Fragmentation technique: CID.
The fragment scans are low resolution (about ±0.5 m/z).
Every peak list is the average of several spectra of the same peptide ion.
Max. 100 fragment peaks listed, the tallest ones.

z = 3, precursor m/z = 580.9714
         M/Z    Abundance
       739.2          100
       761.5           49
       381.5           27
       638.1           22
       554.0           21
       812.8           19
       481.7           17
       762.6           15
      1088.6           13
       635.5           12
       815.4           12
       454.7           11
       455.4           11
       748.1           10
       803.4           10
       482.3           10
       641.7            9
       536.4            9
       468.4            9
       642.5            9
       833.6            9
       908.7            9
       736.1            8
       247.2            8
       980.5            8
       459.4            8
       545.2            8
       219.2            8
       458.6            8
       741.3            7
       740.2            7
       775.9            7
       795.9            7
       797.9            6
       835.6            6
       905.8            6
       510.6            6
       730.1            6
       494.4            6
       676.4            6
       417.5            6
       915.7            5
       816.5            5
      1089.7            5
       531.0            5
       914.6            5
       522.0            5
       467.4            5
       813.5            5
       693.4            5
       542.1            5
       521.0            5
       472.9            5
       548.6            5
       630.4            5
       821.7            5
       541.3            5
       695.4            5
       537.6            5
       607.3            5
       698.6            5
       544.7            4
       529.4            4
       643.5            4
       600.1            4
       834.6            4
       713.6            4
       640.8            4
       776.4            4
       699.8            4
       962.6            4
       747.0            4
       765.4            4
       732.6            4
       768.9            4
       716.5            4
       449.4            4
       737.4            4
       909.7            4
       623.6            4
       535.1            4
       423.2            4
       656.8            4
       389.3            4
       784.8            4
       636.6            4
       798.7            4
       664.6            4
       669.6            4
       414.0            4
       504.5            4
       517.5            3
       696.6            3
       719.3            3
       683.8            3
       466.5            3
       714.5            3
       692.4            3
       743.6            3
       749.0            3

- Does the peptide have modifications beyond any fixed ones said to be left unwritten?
  Negative.

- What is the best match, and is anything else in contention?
  VFSDWPTFPQLYIK
Certainty: 99%
Other possibilities: nothing close

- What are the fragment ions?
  [(536.4, "y4"), (761.5, "y6"), (381.5, "y6++"), (908.7, "y7"), (454.7, "y7++"), (554.0, "y9++"), (748.1, "y12++"), (247.2, "b2"), (980.5, "b8"), (638.1, "y10-H2O++"), (739.2, "y12-H2O++"), (815.4, "b7-H2O"), (481.7, "b8-H2O++"), (219.2, "a2"), (762.6, "y6 isotope"), (816.5, "b7-H2O isotope"), (909.7, "y7 isotope")]

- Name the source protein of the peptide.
  Monothiol glutaredoxin-4 (grx4, O74790), residues 206 to 219.

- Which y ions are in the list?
  y4, y6, y7, y9 and y12.

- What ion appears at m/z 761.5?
  m/z: 761.5 | Ion: y6 | Description: the last 6 residues (PQLYIK), charge 1+